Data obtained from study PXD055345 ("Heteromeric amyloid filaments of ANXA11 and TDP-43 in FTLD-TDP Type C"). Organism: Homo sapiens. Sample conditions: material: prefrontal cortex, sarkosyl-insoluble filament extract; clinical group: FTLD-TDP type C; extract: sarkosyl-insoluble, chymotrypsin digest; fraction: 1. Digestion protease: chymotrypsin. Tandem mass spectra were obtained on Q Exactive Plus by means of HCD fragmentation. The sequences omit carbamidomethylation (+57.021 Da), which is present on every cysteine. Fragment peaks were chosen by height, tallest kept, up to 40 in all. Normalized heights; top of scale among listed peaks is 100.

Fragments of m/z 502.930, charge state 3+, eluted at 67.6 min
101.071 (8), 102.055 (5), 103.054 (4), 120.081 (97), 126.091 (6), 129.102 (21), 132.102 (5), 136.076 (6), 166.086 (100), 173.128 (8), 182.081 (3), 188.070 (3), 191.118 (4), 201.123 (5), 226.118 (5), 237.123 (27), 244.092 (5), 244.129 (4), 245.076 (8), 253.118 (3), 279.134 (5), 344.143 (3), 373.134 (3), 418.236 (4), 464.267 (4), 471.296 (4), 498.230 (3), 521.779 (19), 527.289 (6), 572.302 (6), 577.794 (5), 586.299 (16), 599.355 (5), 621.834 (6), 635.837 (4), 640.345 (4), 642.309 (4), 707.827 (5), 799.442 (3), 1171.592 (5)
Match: DKKVQSLQDEVAF [very strong]
Chemical formula: C66H107N17O23
Monoisotopic mass: 1505.7726 Da
Share of listed intensity explained: 76%
Backbone bonds with an ion: 8 of 12
Protein match: Neurofilament medium polypeptide (NEFM, P07197)
Measured neutral mass: 1505.768 Da
Order not shown by the fragments: D1-K2, K3-V4, S6-Q8
Labelled peaks:
ion	m/z
y1	166.09
immonium F	120.08
y2	237.12
b9^2+	521.78
b10^2+	586.30
immonium Q	101.07
internal DE	245.08
internal SL-28	173.13
immonium E	102.06
internal QD	244.09
b10	1171.59
b2-18	226.12
internal SL	201.12
b5	599.36
b11^2+	635.84
b2	244.13
b8^2+	464.27
b4	471.30
internal QDE	373.13
internal DEV	344.14